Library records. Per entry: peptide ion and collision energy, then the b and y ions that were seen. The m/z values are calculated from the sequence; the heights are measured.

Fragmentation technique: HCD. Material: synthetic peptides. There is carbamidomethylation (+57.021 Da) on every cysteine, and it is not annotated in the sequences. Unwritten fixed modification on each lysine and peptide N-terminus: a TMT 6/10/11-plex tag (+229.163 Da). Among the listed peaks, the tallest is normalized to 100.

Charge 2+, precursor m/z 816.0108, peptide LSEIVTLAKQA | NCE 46
	Mz:343.25 | I:36 | label:b(1)
	Mz:430.29 | I:26 | label:b(2)
	Mz:559.33 | I:100 | label:b(3)
	Mz:575.37 | I:14 | label:y(3)
	Mz:646.41 | I:13 | label:y(4)
	Mz:672.41 | I:60 | label:b(4)
	Mz:759.49 | I:8 | label:y(5)
	Mz:771.48 | I:39 | label:b(5)
	Mz:860.54 | I:9 | label:y(6)
	Mz:872.53 | I:25 | label:b(6)
	Mz:959.61 | I:4 | label:y(7)
	Mz:985.61 | I:6 | label:b(7)
	Mz:1056.65 | I:7 | label:b(8)

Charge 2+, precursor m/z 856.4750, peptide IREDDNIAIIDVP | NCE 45
	Mz:116.07 | I:32 | label:y(1)
	Mz:215.14 | I:4 | label:y(2)
	Mz:343.25 | I:6 | label:b(1)
	Mz:486.75 | I:100 | label:b(6)(2+)
	Mz:499.36 | I:3 | label:b(2)
	Mz:543.29 | I:47 | label:b(7)(2+)
	Mz:578.81 | I:57 | label:b(8)(2+)
	Mz:628.40 | I:4 | label:b(3)
	Mz:635.35 | I:6 | label:b(9)(2+)
	Mz:743.42 | I:15 | label:b(4)
	Mz:858.45 | I:32 | label:b(5)
	Mz:972.49 | I:40 | label:b(6)
	Mz:1085.58 | I:9 | label:b(7)
	Mz:1156.62 | I:15 | label:b(8)

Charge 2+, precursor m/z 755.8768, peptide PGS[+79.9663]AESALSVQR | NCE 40
	Mz:175.12 | I:100 | label:y(1)
	Mz:303.18 | I:14 | label:y(2)
	Mz:384.24 | I:22 | label:b(2)
	Mz:489.28 | I:16 | label:y(4)
	Mz:602.36 | I:10 | label:y(5)
	Mz:673.40 | I:10 | label:y(6)
	Mz:751.32 | I:5 | label:b(5)
	Mz:760.43 | I:36 | label:y(7)
	Mz:889.47 | I:10 | label:y(8)
	Mz:960.51 | I:18 | label:y(9)

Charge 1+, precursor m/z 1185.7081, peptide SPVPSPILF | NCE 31
	Mz:279.17 | I:3 | label:y(2)
	Mz:317.20 | I:22 | label:b(1)
	Mz:414.26 | I:3 | label:b(2)
	Mz:489.31 | I:17 | label:y(4)
	Mz:513.32 | I:100 | label:b(3)
	Mz:576.34 | I:2 | label:y(5)
	Mz:610.38 | I:3 | label:b(4)
	Mz:673.39 | I:32 | label:y(6)
	Mz:697.41 | I:40 | label:b(5)
	Mz:772.46 | I:1 | label:y(7)
	Mz:794.46 | I:1 | label:b(6)
	Mz:869.51 | I:16 | label:y(8)
	Mz:907.55 | I:28 | label:b(7)
	Mz:1020.63 | I:29 | label:b(8)

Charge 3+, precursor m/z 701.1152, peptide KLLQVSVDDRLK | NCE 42
	Mz:294.22 | I:12 | label:b(1)(2+)
	Mz:323.23 | I:51 | label:y(3)(2+)
	Mz:350.76 | I:15 | label:b(2)(2+)
	Mz:376.28 | I:41 | label:y(1)
	Mz:380.75 | I:100 | label:y(4)(2+)
	Mz:407.30 | I:26 | label:b(3)(2+)
	Mz:438.26 | I:3 | label:y(5)(2+)
	Mz:471.33 | I:49 | label:b(4)(2+)
	Mz:489.36 | I:25 | label:y(2)
	Mz:520.87 | I:15 | label:b(5)(2+)
	Mz:531.31 | I:5 | label:y(7)(2+)
	Mz:564.38 | I:14 | label:b(6)(2+)
	Mz:580.85 | I:4 | label:y(8)(2+)
	Mz:587.43 | I:32 | label:b(1)
	Mz:613.92 | I:3 | label:b(7)(2+)
	Mz:644.87 | I:4 | label:y(9)(2+)
	Mz:645.46 | I:21 | label:y(3)
	Mz:671.43 | I:7 | label:b(8)(2+)
	Mz:700.51 | I:13 | label:b(2)
	Mz:728.94 | I:5 | label:b(9)(2+)
	Mz:757.96 | I:6 | label:y(11)(2+)
	Mz:760.49 | I:28 | label:y(4)
	Mz:806.99 | I:5 | label:b(10)(2+)
	Mz:813.60 | I:14 | label:b(3)
	Mz:875.51 | I:4 | label:y(5)
	Mz:941.65 | I:17 | label:b(4)
	Mz:1040.72 | I:8 | label:b(5)
	Mz:1061.62 | I:10 | label:y(7)
	Mz:1127.76 | I:3 | label:b(6)
	Mz:1160.68 | I:4 | label:y(8)
	Mz:1288.74 | I:4 | label:y(9)
	Mz:1341.85 | I:14 | label:b(8)
	Mz:1401.83 | I:5 | label:y(10)
	Mz:1456.88 | I:5 | label:b(9)
	Mz:1514.91 | I:4 | label:y(11)

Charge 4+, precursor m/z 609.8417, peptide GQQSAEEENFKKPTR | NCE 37
	Mz:175.12 | I:59 | label:y(1)
	Mz:276.17 | I:2 | label:y(2)
	Mz:287.19 | I:28 | label:b(1)
	Mz:363.25 | I:7 | label:y(5)(3+)
	Mz:365.74 | I:13 | label:y(4)(2+)
	Mz:373.22 | I:44 | label:y(3)
	Mz:412.27 | I:15 | label:y(6)(3+)
	Mz:415.25 | I:82 | label:b(2)
	Mz:450.29 | I:83 | label:y(7)(3+)
	Mz:493.30 | I:84 | label:y(8)(3+)
	Mz:536.32 | I:100 | label:y(9)(3+)
	Mz:543.31 | I:84 | label:b(3)
	Mz:544.37 | I:9 | label:y(5)(2+)
	Mz:579.33 | I:26 | label:y(10)(3+)
	Mz:603.01 | I:22 | label:y(11)(3+)
	Mz:617.91 | I:21 | label:y(6)(2+)
	Mz:630.34 | I:65 | label:b(4)
	Mz:632.02 | I:24 | label:y(12)(3+)
	Mz:674.93 | I:49 | label:y(7)(2+)
	Mz:688.72 | I:37 | label:b(12)(3+)
	Mz:701.38 | I:48 | label:b(5)
	Mz:717.39 | I:9 | label:y(14)(3+)
	Mz:721.07 | I:2 | label:b(13)(3+)
	Mz:730.48 | I:10 | label:y(4)
	Mz:739.45 | I:51 | label:y(8)(2+)
	Mz:754.75 | I:92 | label:b(14)(3+)
	Mz:803.97 | I:72 | label:y(9)(2+)
	Mz:830.42 | I:48 | label:b(6)
	Mz:853.94 | I:8 | label:b(11)(2+)
	Mz:868.49 | I:79 | label:y(10)(2+)
	Mz:904.01 | I:55 | label:y(11)(2+)
	Mz:947.53 | I:54 | label:y(12)(2+)
	Mz:959.46 | I:25 | label:b(7)
	Mz:1011.55 | I:16 | label:y(13)(2+)
	Mz:1075.58 | I:2 | label:y(14)(2+)
	Mz:1088.51 | I:13 | label:b(8)
	Mz:1202.55 | I:4 | label:b(9)

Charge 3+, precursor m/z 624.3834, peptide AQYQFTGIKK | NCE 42
	Mz:301.21 | I:78 | label:b(1)
	Mz:367.27 | I:9 | label:y(2)(2+)
	Mz:376.28 | I:84 | label:y(1)
	Mz:423.81 | I:7 | label:y(3)(2+)
	Mz:429.27 | I:100 | label:b(2)
	Mz:452.32 | I:22 | label:y(4)(2+)
	Mz:502.85 | I:18 | label:y(5)(2+)
	Mz:592.33 | I:45 | label:b(3)
	Mz:640.41 | I:13 | label:y(7)(2+)
	Mz:720.39 | I:52 | label:b(4)
	Mz:721.94 | I:17 | label:y(8)(2+)
	Mz:733.53 | I:23 | label:y(2)
	Mz:785.97 | I:9 | label:y(9)(2+)
	Mz:867.46 | I:20 | label:b(5)
	Mz:903.64 | I:23 | label:y(4)
	Mz:968.50 | I:13 | label:b(6)
	Mz:1004.69 | I:19 | label:y(5)
	Mz:1025.53 | I:17 | label:b(7)
	Mz:1138.61 | I:13 | label:b(8)
	Mz:1151.76 | I:17 | label:y(6)
	Mz:1279.81 | I:6 | label:y(7)
	Mz:1442.88 | I:4 | label:y(8)

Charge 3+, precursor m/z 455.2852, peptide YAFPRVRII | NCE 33
	Mz:132.10 | I:8 | label:y(1)
	Mz:245.19 | I:3 | label:y(2)
	Mz:377.26 | I:6 | label:y(6)(2+)
	Mz:393.23 | I:18 | label:b(1)
	Mz:401.29 | I:3 | label:y(3)
	Mz:432.75 | I:10 | label:b(5)(2+)
	Mz:450.79 | I:2 | label:y(7)(2+)
	Mz:464.27 | I:100 | label:b(2)
	Mz:482.28 | I:3 | label:b(6)(2+)
	Mz:486.31 | I:8 | label:y(8)(2+)
	Mz:500.36 | I:17 | label:y(4)
	Mz:560.33 | I:3 | label:b(7)(2+)
	Mz:611.34 | I:33 | label:b(3)

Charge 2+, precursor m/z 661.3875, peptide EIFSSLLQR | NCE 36
	Mz:175.12 | I:99 | label:y(1)
	Mz:303.18 | I:12 | label:y(2)
	Mz:359.21 | I:100 | label:b(1)
	Mz:416.26 | I:8 | label:y(3)
	Mz:472.30 | I:46 | label:b(2)
	Mz:529.35 | I:6 | label:y(4)
	Mz:616.38 | I:9 | label:y(5)
	Mz:619.37 | I:24 | label:b(3)
	Mz:703.41 | I:20 | label:y(6)
	Mz:706.40 | I:23 | label:b(4)
	Mz:793.43 | I:65 | label:b(5)
	Mz:850.48 | I:37 | label:y(7)
	Mz:906.51 | I:50 | label:b(6)
	Mz:963.56 | I:45 | label:y(8)
	Mz:1019.60 | I:27 | label:b(7)
	Mz:1147.66 | I:15 | label:b(8)